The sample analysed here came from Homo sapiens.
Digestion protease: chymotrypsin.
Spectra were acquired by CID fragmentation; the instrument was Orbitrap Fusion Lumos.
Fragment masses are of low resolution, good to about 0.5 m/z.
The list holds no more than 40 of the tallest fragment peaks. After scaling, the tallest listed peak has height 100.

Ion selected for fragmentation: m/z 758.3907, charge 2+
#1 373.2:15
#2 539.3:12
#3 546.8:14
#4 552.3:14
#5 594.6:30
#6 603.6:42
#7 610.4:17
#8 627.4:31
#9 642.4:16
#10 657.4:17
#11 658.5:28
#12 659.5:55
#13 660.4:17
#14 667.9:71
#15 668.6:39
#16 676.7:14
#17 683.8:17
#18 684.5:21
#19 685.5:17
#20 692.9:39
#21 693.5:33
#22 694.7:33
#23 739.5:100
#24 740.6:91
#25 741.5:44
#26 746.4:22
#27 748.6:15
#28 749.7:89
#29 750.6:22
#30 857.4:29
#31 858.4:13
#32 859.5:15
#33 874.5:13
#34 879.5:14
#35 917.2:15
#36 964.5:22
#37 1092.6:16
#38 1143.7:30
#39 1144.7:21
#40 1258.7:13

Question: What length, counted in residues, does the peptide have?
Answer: Residue count: 13.

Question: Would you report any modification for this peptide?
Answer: No, there is none to report.

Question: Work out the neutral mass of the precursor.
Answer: Subtract 1.00728 from the m/z and multiply the result by 2: 1514.767 Da.

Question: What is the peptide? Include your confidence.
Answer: KEDGNILGHKLEY
Match probability: 0.99

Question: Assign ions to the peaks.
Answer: prec-H2O++ 749.7; b12++ 667.9; b11++ 603.6; y12++ 694.7; y10 1143.7; y6 746.4; b9 964.5; y10 isotope 1144.7; b6 657.4; b10 1092.6; b3 373.2; y7 859.5; b10++ 546.8; y4 552.3; y11 1258.7

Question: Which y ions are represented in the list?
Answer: y4, y6, y7, y10, y11 and y12.

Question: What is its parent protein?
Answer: Green fluorescent protein (GFP, P42212, Aequorea victoria), residues 131 to 143.

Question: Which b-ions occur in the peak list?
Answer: b3, b6, b9, b10, b11 and b12.